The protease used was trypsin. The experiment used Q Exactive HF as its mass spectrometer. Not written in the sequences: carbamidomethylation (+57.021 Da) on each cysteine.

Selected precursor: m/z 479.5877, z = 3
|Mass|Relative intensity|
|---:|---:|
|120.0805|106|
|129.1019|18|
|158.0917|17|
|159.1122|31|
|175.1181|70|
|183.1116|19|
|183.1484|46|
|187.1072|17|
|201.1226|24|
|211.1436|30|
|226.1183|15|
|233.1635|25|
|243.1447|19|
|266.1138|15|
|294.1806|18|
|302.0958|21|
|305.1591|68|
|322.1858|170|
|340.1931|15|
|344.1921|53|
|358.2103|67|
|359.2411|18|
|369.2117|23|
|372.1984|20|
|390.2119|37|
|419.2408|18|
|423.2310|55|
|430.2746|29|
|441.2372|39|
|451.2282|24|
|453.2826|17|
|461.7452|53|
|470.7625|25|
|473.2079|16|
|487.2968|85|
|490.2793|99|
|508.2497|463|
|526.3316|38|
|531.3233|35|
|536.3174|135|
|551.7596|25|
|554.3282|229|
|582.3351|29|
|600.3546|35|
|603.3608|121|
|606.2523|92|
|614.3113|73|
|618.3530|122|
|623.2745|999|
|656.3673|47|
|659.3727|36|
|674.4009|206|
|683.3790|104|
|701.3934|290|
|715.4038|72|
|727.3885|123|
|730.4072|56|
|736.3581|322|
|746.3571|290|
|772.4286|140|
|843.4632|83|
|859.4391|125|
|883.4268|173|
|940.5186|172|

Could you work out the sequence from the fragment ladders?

Precursor: m/z 479.5877; charge: 3+; neutral mass: 1435.741 Da.

Here is the y series, read from the C-terminus and starting from water plus a proton (19.018):
y1 175.1181: +156.1003 = R
y2 322.1858: +147.0677 = F
y3 451.2282: +129.0424 = E
y4 508.2497: +57.0215 = G
y5 623.2745: +115.0248 = D
y6 736.3581: +113.0836 = L/I
y7 883.4268: +147.0687 = F
Last y ion to whole peptide (MH+): 553.32 = an unresolved gap

b ladder (N-terminus first), start = proton (1.007):
b2 243.1447: +242.1374 = a gap (could be E + L/I, or K + N, in either order)
b3 344.1921: +101.0474 = T
b5 554.3282: +210.1361 = a gap (could be L/I + P, in either order)
b6 701.3934: +147.0652 = F

These singly charged ions give only part of the sequence: <242.1374>T<210.1361>FLDGEFR. L is written for L/I.

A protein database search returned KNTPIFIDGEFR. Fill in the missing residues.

- KN: calculated 242.138, observed 242.1374
- PI: calculated 210.137, observed 210.1361
The peptide's calculated mass is 1435.746 Da.

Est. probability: 99%
Ion assignments: imm. F 120.0805; y1-NH3 158.0917; y1 175.1181; PI-CO internal 183.1484; PI internal 211.1436; y3^2 226.1183; b2 243.1447; DGE internal 302.0958; y2-NH3 305.1591; y2 322.1858; b3 344.1921; PIF internal 358.2103; b4-H2O 423.2310; y3 451.2282; y4 508.2497; a5 526.3316; b5-H2O 536.3174; b5 554.3282; y5-NH3 606.2523; y5 623.2745; b6-H2O 683.3790; b6 701.3934; y6 736.3581; y7 883.4268